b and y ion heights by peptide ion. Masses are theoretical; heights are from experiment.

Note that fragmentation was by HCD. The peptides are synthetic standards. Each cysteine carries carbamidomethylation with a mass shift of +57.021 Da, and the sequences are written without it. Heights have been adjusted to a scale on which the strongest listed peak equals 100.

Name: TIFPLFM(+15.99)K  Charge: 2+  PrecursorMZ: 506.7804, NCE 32
[147.113,7] (y1),
[215.139,99] (b2),
[294.148,21] (y2),
[326.180,47] (y5++),
[362.207,5] (b3),
[399.715,22] (y6++),
[441.217,30] (y3),
[459.260,3] (b4),
[554.301,19] (y4),
[651.353,100] (y5),
[798.422,86] (y6)

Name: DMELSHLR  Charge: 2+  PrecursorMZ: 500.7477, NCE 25
[175.119,13] (y1),
[247.075,54] (b2),
[288.203,14] (y2),
[313.193,8] (y5++),
[376.117,65] (b3),
[377.714,38] (y6++),
[425.262,22] (y3),
[443.234,36] (y7++),
[489.201,10] (b4),
[512.294,93] (y4),
[576.233,4] (b5),
[625.378,84] (y5),
[713.292,6] (b6),
[754.421,100] (y6),
[826.376,7] (b7)

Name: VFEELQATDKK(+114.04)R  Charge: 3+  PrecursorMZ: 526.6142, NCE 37
[175.119,21] (y1),
[247.144,18] (b2),
[273.180,3] (y3++),
[381.217,5] (y5++),
[416.735,8] (y6++),
[480.765,10] (y7++),
[537.307,17] (y8++),
[545.352,29] (y3),
[601.828,14] (y9++),
[660.379,26] (y4),
[666.349,15] (y10++),
[739.884,7] (y11++),
[761.426,62] (y5),
[832.464,100] (y6),
[960.522,53] (y7),
[1073.606,23] (y8),
[1202.649,11] (y9)

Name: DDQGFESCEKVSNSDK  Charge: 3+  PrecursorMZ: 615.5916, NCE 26
[147.113,2] (y1),
[231.061,16] (b2),
[359.120,7] (b3),
[416.141,6] (b4),
[463.215,1] (y4),
[533.745,4] (y9++),
[550.247,5] (y5),
[563.210,2] (b5),
[577.261,23] (y10++),
[641.783,32] (y11++),
[649.315,3] (y6),
[715.317,23] (y12++),
[743.828,100] (y13++),
[777.410,2] (y7),
[807.857,16] (y14++)

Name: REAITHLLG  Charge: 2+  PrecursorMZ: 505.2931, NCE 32
[189.123,4] (y2),
[302.207,1] (y3),
[354.693,100] (b6++),
[411.235,33] (b7++),
[467.777,5] (b8++),
[470.272,4] (b4),
[571.320,37] (b5),
[708.379,38] (b6),
[821.463,3] (b7)